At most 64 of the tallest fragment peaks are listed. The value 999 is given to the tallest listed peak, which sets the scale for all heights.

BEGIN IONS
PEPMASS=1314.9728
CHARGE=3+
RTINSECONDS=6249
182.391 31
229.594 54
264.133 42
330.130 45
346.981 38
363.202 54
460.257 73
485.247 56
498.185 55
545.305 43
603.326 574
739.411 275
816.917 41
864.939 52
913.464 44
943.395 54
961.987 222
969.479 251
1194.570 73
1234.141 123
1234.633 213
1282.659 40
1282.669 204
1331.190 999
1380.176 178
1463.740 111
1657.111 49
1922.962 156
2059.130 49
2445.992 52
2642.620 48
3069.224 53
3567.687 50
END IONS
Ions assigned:
603.326,y5
969.479,y9
485.247,y9++
1194.570,y11
1463.740,y14
864.939,y17++
913.464,y18++
1922.962,y19
961.987,y19++
1380.176,y27++
943.395,b8
1234.141,y25-H3PO4++
1282.669,y26-H3PO4++
1331.190,y27-H3PO4++
498.185,b4-NH3
330.130,internal EEA
363.202,internal PPPA
460.257,internal PPPPA
1234.633,y25-H3PO4++ isotope
Proposed peptide: QQEEEAVELQPPPPAPLS[Phospho]PPPPAPTAPQPPGDPLMSR
P(correct): 90%
Mods: phosphorylation on S18 | Elemental formula: C172H269N44O58PS | Calculated monoisotopic mass: 3941.8911 Da | Error: +1.4 ppm | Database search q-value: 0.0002 | Protein: Phostensin (PPP1R18, Q6NYC8) | Location: 415-451 | Protein's organism: Homo sapiens | Order taken from the database: Q1-E8, L9-Q10, P11-S18, P21-A23, P24-A26, P27-Q28, P29-D32, P33-R37

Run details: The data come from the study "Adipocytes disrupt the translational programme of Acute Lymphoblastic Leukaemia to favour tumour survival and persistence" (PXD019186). Organism: Homo sapiens. The digestion used trypsin. Spectra from Q Exactive.